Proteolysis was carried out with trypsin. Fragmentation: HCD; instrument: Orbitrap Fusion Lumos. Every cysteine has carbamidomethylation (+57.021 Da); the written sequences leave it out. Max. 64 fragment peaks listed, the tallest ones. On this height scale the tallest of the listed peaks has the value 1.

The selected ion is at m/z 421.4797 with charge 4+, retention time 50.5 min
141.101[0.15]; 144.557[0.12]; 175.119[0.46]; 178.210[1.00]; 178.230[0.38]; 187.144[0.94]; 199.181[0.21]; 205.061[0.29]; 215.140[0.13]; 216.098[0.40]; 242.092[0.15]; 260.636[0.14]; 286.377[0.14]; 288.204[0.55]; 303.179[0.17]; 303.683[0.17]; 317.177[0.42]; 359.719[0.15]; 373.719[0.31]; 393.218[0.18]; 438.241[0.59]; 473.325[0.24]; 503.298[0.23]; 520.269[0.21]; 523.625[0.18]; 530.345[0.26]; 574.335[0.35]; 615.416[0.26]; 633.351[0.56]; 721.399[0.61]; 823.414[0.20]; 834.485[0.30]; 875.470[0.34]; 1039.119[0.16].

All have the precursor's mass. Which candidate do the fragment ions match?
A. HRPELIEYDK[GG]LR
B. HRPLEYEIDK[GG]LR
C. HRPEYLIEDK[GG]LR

Option A: HRPELIEYDK[GG]LR.

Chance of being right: 99%
Peak labels:
175.119	y1
260.636	b4^2
288.204	y2
317.177	b5^2
373.719	b6^2
438.241	b7^2
520.269	b4
530.345	y3
633.351	b5
875.470	b7